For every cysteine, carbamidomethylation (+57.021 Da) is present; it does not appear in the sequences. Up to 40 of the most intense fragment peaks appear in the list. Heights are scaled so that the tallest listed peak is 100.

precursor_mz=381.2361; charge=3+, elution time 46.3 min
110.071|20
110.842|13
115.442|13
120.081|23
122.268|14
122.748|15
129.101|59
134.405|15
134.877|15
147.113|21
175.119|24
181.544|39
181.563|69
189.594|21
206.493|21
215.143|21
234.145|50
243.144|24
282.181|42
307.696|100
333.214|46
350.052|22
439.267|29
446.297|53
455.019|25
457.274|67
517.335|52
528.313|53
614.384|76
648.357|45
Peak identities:
147.113 y(1) +K
234.145 y(2) +S
333.214 y(3) +V
446.297 y(4) +L
517.335 y(5) +A
614.384 y(6) +P
307.696 y(6)++
243.144 b(2) +NK
457.274 b(4) +TI
528.313 b(5) +A
129.101 y(1)-H2O
215.143 y(4)-NH3++
439.267 b(4)-H2O
282.181 IAP internal
Likeliest peptide: NKTIAPALVSK
Reliability: confident, 99%
Modified residues: none | Formula: C51H92N14O15 | Cleavages seen: 8 of 10 | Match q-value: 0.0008 | Precursor neutral mass: 1140.686 Da | Cleavage: one end was not made by the enzyme | Order taken from the database: N1-K2, T3-I4

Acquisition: The material is from Mus musculus. Recorded for this sample: strain: immortalized bone-marrow-derived macrophages (iBMDM); material: cells; genotype: AOAH knockout; treatment: Pam3CSK4 priming then transfected Kdo2-lipid A (double stimulation); time: 6 h priming then 24 h transfection. Proteins were subjected to digestion with trypsin. Measured on LTQ Orbitrap Elite (HCD).